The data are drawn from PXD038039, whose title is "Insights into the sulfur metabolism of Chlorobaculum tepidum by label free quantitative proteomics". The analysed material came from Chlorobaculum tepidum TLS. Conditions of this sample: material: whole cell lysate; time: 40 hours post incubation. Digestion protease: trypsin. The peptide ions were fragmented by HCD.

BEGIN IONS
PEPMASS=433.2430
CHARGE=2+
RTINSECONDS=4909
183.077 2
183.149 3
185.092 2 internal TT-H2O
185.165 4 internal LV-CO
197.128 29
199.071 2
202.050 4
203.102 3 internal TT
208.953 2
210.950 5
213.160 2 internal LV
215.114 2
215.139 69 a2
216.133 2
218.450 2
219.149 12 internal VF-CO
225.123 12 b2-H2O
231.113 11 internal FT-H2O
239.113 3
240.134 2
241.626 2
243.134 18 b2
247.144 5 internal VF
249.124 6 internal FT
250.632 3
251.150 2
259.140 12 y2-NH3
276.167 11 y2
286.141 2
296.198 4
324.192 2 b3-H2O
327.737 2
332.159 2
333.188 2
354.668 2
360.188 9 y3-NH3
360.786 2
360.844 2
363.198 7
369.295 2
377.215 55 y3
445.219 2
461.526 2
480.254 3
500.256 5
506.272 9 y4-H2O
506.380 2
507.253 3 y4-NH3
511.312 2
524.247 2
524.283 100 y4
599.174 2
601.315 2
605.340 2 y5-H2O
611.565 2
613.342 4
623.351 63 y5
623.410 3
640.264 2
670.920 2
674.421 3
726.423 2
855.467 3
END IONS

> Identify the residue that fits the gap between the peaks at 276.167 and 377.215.
The separation is 101.048, consistent with threonine (T) at residue mass 101.048.

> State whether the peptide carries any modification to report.
No, nothing to report.

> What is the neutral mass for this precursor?
Take the m/z, subtract 1.00728, multiply what remains by 2, and you get 864.471 Da.

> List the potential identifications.
ELVFTTR
Certainty: near certain, 99%

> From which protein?
Cytosolic long-chain acyl-CoA thioester hydrolase family protein (CT0744, Q8KEE5), residues 95 to 101.

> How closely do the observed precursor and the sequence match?
Expected m/z 433.2425; deviation +1.1 ppm.

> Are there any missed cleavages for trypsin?
No site was missed.